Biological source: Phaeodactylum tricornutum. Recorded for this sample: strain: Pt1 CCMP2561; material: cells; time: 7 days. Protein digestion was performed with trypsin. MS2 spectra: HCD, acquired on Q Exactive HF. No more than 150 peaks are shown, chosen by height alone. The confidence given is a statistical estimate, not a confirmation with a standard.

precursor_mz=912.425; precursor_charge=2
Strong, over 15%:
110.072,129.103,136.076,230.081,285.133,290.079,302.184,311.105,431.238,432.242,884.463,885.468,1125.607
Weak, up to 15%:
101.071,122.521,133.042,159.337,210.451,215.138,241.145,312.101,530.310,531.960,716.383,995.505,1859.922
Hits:
  YM[Oxidation]C[Carbamidomethyl]EVLQPGEAVHFK (very likely, 90%)
Molecular formula: C81H122N20O24S2; Explained intensity: 68%; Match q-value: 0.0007; Protein: cytochrome-b5 reductase (PTTT1_LOCUS42549, A0A8J9TCR6); Protein positions: 111-125; Observed mass: 1822.835 Da
Labelled peaks:
imm(Q): 101.071
imm(H): 110.072
y1-H2O+: 129.103
imm(C(cam)): 133.042
imm(Y): 136.076
internal-HF: 285.133
internal-C[Carbamidomethyl]E: 290.079
b2+: 311.105
y3+: 431.238
y3+ iso1: 432.242
y4+: 530.310
y8+: 884.463
y8+ iso1: 885.468
y9-NH3+: 995.505
y10+: 1125.607